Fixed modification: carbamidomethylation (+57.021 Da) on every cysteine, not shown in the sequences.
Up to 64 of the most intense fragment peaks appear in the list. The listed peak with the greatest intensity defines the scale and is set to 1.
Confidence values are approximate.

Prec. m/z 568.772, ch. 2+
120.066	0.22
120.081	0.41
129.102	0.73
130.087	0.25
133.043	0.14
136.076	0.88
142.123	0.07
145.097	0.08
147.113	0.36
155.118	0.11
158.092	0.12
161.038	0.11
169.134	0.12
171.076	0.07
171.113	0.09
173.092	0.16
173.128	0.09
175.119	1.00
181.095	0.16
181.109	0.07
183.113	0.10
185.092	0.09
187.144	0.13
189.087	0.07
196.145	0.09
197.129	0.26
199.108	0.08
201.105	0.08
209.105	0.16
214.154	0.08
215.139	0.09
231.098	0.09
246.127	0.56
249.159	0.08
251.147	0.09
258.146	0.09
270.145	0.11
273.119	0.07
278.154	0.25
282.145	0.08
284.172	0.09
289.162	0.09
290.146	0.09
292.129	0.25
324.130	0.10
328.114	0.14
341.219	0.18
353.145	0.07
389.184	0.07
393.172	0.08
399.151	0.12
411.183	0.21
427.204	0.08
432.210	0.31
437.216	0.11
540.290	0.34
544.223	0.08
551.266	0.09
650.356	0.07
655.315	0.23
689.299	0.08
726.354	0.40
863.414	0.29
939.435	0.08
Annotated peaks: 175.119 y(1) +R | 290.146 y(2) +D | 427.204 y(3) +H | 540.290 y(4) +I | 655.315 y(5) +D | 726.354 y(6) +A | 863.414 y(7) +H | 432.210 y(7) 2+ | 411.183 b(3) +CIH | 158.092 y(1)-NH3 | 273.119 y(2)-NH3 | 393.172 b(3)-H2O | 133.043 a(1) | 246.127 a(2) | 324.130 internal HAD | 437.216 internal IHAD
Rank 1: CIHADIHDR
Confidence: 90%
Close rivals: none found
Molecular formula: C46H73N17O15S
Protein: Metallo-beta-lactamase family protein (TDE_1078, Q73NS4)
Protein positions: 12-20
Measured neutral mass: 1135.529 Da
Residues whose order the peaks leave open: C1-I2

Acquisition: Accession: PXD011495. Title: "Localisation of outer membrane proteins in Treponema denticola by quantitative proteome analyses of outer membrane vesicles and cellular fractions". Sample organism: Treponema denticola ATCC 35405. Proteins were proteolysed with trypsin. MS/MS on Q Exactive, fragmentation by HCD.